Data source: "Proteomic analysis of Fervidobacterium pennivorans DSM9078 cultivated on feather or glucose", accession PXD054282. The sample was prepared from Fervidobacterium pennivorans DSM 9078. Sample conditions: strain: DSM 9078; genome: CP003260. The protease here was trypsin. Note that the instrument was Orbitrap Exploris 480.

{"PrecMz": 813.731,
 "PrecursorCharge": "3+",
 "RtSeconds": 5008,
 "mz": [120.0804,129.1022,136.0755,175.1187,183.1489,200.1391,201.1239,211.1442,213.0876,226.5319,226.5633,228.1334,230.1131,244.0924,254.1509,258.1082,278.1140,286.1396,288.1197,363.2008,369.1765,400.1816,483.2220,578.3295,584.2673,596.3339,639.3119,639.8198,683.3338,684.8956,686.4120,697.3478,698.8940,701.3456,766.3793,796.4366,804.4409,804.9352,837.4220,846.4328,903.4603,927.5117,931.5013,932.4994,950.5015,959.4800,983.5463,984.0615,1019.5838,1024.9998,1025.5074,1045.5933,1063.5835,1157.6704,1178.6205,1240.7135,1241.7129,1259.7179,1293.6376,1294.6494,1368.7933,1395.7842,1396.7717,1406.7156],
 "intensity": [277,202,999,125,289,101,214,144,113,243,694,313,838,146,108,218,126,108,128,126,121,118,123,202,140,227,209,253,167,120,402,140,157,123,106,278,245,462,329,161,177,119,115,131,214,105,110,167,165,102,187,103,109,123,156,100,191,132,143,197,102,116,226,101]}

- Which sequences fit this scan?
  {"GGLYNENGLDIDDLIAYRDANK": "almost certain, 99%"}

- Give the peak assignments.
  129.1022 y1-18 | 136.0755 Y immonium | 200.1391 a3 | 228.1334 b3 | 286.1396 int(GLD) | 400.1816 int(NGLD) | 766.3793 y6 | 837.4220 y7 | 846.4328 y15^2 | 903.4603 y16^2 | 932.4994 y8-18 | 950.5015 y8 | 1024.9998 y18^2 | 1025.5074 y18^2 isotope | 1045.5933 y9-18 | 1063.5835 y9 | 1178.6205 y10 | 1293.6376 y11 | 1294.6494 y11 isotope | 1406.7156 y12